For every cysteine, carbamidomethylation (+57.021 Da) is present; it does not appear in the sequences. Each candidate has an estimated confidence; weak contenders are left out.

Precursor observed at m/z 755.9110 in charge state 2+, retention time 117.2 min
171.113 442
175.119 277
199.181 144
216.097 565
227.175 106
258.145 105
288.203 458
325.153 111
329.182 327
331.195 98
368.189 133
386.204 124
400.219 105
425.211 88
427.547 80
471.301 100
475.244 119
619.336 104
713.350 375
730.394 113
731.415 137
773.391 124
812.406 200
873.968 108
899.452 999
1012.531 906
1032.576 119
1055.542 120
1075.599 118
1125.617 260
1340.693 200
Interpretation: AVSQLLSVTHNWR
Est. probability: 0.99
Modifications: none; Chemical formula: C67H107N21O19; Theoretical neutral mass: 1509.8052 Da; Cleavages seen: 8 of 12; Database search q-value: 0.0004; Source protein: NADH-quinone oxidoreductase subunit C (nuoC, Q1LPW1); Residues: 79-91; Protein's organism: Cupriavidus metallidurans; Neutral mass: 1509.807 Da; Order taken from the database: A1-V2, S7-V8, T9-H10, N11-W12
Marked peaks:
- y7, 899.452
- y8, 1012.531
- internal SQ, 216.097
- b2, 171.113
- y5, 713.350
- internal SQL, 329.182
- y1, 175.119
- y9, 1125.617
- y11, 1340.693
- internal LL-CO, 199.181
- b4-H2O, 368.189
- b4, 386.204
- y3, 475.244
- internal LL, 227.175
- b3, 258.145
- internal SVTH, 425.211

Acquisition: Origin (species): Cupriavidus metallidurans CH34. Sample conditions: medium: Tris-buffered mineral salt medium with sodium gluconate. Protein digestion was performed with trypsin. These are HCD spectra acquired on Orbitrap Exploris 480.